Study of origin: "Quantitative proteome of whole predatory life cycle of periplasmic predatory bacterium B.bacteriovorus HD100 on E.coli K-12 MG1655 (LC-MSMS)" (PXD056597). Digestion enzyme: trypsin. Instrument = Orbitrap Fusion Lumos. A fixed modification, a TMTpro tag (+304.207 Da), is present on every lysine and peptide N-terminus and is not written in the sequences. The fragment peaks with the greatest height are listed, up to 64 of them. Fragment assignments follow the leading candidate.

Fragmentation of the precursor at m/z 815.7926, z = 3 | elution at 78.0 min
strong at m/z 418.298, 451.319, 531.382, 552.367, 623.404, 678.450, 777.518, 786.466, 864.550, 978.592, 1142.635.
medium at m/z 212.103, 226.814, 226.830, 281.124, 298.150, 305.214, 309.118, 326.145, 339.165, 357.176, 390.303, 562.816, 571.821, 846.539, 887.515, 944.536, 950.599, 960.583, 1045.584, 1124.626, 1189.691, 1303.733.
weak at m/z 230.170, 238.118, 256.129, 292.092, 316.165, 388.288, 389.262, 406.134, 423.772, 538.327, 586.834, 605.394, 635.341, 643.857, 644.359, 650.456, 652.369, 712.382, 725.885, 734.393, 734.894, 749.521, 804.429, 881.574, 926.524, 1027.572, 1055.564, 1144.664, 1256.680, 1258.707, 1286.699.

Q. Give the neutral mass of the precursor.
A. Result 2444.356 Da; calc: (m/z − 1.00728) × 3.

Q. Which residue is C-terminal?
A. Lysine (K).

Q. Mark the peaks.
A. 678.450 b3, 623.404 y3, 552.367 y2, 978.592 b6, 777.518 b4, 531.382 b2, 451.319 y1, 786.466 y4, 418.298 b1, 1142.635 y8, 864.550 b5, 326.145 internal NPN, 944.536 y6, 960.583 b6-H2O, 212.103 internal NP, 846.539 b5-H2O, 887.515 y5, 571.821 y8++, 1045.584 y7, 1124.626 y8-H2O, 305.214 intact tag, 1189.691 b8, 1303.733 b9, 950.599 a6, 562.816 y8-H2O++, 390.303 a1, 357.176 internal PTGT, 926.524 y6-H2O, 650.456 a3, 749.521 a4, 238.118 internal PTG-H2O, 605.394 y3-H2O, 1286.699 b9-NH3, 734.894 y11++ 13C, 734.393 y11++, 725.885 y11-NH3++, 1256.680 y9, 1027.572 y7-H2O, 256.129 internal PTG

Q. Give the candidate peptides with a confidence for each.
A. LIFVSNPNNPTGTYATK
Conf.: 99%

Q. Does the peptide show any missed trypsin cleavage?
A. None.

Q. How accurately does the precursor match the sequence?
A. Theory gives m/z 815.7926; the error is then 0.0 ppm.